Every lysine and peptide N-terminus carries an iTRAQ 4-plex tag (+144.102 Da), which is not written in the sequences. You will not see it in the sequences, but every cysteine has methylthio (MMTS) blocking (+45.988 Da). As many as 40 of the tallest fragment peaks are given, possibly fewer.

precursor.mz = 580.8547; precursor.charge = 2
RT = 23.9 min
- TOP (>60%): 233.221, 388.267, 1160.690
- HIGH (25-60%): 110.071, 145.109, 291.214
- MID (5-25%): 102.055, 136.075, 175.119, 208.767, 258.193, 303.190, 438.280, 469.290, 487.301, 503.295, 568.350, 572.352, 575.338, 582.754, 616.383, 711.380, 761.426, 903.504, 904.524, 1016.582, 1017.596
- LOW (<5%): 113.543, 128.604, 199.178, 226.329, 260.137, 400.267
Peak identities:
291.214: y1 +K
438.280: y2 +F
575.338: y3 +H
903.504: y7
258.193: b1 +L
400.267: b3 +AA
487.301: b4 +S
469.290: b4-H2O
568.350: b5-H2O
572.352: precursor-NH3^2
110.071: imm(H)
145.109: tag ion
Likeliest peptide: LAASVHFK, 99%
Molecular formula: C49[13C]6H89N13[15N]2O12; Monoisotopic mass: 1159.6957 Da; Precursor error: -0.7 ppm; Bond coverage: 6 of 7; Order not fixed by the main ion series: none

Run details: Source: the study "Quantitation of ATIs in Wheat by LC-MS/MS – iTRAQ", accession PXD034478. Species in the dataset: Triticum aestivum and Triticum turgidum subsp. durum. The protease used was trypsin. Instrument used: Q Exactive HF.